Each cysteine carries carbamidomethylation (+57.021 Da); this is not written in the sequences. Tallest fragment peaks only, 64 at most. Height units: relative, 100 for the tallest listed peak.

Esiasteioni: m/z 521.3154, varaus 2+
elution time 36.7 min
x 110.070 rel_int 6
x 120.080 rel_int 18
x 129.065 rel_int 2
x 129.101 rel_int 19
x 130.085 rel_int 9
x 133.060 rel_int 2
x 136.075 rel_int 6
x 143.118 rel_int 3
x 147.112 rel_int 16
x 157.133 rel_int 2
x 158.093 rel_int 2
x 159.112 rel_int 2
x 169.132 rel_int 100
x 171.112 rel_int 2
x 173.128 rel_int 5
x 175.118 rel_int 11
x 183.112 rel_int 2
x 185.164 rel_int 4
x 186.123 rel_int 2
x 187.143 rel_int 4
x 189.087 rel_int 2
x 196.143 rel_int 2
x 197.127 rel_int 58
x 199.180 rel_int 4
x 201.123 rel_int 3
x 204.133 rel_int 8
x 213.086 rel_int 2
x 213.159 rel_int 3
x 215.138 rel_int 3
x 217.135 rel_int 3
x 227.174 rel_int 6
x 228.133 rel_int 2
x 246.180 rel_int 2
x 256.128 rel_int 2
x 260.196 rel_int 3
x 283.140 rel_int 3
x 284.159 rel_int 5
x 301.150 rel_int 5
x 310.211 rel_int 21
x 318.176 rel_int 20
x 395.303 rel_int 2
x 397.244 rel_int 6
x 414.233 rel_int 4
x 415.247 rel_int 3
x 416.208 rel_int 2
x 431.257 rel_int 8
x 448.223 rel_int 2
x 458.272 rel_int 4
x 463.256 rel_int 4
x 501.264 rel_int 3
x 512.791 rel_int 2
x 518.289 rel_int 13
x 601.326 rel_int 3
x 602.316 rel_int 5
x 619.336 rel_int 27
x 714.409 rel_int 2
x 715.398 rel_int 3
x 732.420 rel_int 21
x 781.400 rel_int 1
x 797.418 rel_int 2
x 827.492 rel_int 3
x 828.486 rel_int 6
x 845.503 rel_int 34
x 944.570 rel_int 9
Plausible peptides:
1. PVLLTSLNGK	99%
Formula: C47H84N12O14; Monoisotopic mass: 1040.6230 Da; Explained intensity: 80%; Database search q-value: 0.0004; Taxon: Homo sapiens; Observed mass: 1040.616 Da; Order not fixed by the main ion series: none
Fragment assignments: 147.112 -> y1 +K; 204.133 -> y2 +G; 318.176 -> y3 +N; 431.257 -> y4 +L; 518.289 -> y5 +S; 619.336 -> y6 +T; 732.420 -> y7 +L; 845.503 -> y8 +L; 944.570 -> y9 +V; 197.127 -> b2 +PV; 310.211 -> b3 +L; 129.101 -> y1-18; 130.085 -> y1-17; 186.123 -> y2-18; 301.150 -> y3-17; 414.233 -> y4-17; 501.264 -> y5-17; 601.326 -> y6-18; 602.316 -> y6-17; 714.409 -> y7-18; 715.398 -> y7-17; 827.492 -> y8-18; 169.132 -> a2; 173.128 -> SL-28 internal; 183.112 -> SL-18 internal; 185.164 -> VL-28 internal; 187.143 -> LT-28 internal; 189.087 -> TS internal; 199.180 -> LL-28 internal; 201.123 -> SL internal; 213.159 -> VL internal; 215.138 -> LT internal; 227.174 -> LL internal; 228.133 -> LN internal; 416.208 -> TSLN internal

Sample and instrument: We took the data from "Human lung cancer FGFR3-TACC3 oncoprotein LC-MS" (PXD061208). The material is from Homo sapiens. The study looks for interaction partners that may mediate oncogenesis driven by the FGFR3-TACC3 fusion in lung cancer. FLAG immunoprecipitates from A549 cells expressing FGFR3 or one of two FGFR3-TACC3 fusion variants (FTS, FTL) were analysed by label-free quantitative proteomics. The sample: strain: A549; material: cell lysate immunoprecipitate; extract: anti-FLAG immunoprecipitation. Digestion protease: trypsin. For these measurements the instrument was Orbitrap Exploris 480 and fragmentation was done by HCD.